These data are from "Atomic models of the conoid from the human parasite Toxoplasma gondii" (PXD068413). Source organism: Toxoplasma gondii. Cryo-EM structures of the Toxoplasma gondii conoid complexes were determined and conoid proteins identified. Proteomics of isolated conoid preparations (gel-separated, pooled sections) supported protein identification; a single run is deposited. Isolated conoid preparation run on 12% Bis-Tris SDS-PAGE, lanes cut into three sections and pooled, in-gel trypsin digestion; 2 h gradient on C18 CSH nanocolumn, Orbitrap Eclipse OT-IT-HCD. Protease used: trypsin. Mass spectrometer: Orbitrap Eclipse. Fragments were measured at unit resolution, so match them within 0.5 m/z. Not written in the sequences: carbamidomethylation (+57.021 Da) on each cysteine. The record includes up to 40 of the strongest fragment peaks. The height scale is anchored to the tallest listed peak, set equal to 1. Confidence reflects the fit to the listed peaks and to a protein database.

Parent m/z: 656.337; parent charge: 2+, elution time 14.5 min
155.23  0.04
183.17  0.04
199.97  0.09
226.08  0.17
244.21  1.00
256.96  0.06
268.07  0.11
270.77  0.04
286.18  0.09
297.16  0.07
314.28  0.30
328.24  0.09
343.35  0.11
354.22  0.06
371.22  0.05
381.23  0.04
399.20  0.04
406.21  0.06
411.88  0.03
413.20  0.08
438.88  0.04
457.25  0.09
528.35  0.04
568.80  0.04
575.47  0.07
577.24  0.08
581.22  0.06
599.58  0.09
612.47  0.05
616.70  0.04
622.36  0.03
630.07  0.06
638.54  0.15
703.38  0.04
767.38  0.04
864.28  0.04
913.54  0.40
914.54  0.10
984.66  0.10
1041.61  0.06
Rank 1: AGAAGAPIQGGQGEK
P(correct): 90%
Monoisotopic mass: 1310.6579 Da
Intensity explained: 29%
Bonds covered: 5 of 14
Measured neutral mass: 1310.659 Da
Residues the ladder does not order: A1-A4, P7-I8, G10-K15
Annotated peaks: 183.17 = b3-NH3, 328.24 = b5, 343.35 = y7-H2O(2+), 371.22 = a6, 381.23 = b6-H2O, 399.20 = b6, 457.25 = y9(2+), 575.47 = y6, 703.38 = y7, 913.54 = y9, 914.54 = y9 iso1, 984.66 = y10, 1041.61 = y11